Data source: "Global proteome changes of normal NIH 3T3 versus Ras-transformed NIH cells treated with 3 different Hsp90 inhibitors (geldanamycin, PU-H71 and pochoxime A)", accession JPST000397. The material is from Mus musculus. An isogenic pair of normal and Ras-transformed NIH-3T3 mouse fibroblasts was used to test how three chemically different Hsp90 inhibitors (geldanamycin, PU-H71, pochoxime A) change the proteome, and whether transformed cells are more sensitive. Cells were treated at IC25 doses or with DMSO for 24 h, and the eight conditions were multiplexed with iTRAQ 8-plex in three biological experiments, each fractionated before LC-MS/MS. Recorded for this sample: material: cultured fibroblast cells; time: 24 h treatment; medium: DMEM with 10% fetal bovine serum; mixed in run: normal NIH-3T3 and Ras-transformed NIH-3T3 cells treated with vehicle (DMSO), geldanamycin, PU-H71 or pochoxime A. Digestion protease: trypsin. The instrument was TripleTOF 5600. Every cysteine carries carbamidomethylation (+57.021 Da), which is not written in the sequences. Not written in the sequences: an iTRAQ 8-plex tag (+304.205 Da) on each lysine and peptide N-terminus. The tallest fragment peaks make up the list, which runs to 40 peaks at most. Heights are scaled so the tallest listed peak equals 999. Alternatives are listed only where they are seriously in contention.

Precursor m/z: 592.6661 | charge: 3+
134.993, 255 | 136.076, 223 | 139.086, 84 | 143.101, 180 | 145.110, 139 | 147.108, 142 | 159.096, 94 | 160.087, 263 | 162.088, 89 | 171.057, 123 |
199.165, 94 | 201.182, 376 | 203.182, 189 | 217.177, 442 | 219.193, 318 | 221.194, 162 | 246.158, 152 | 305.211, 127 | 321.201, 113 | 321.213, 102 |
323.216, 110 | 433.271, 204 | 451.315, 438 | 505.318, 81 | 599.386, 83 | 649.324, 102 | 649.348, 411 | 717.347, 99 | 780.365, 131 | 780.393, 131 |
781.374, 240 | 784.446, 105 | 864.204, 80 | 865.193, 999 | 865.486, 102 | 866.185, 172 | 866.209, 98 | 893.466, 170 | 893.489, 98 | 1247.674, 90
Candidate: QSEMLVGEFK 0.99
Modified residues: only the fixed ones; Chemical formula: C65[13C]14H130N18[15N]2O23S; Calculated monoisotopic mass: 1774.9749 Da; Mass error: +0.9 ppm; Backbone bonds with an ion: 6 of 9; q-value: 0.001; Measured neutral mass: 1774.976 Da
Interpreted peaks: 451.315 y1; 784.446 y4; 433.271 b1; 649.348 b3; 780.393 b4; 893.466 b5; 305.211 whole tag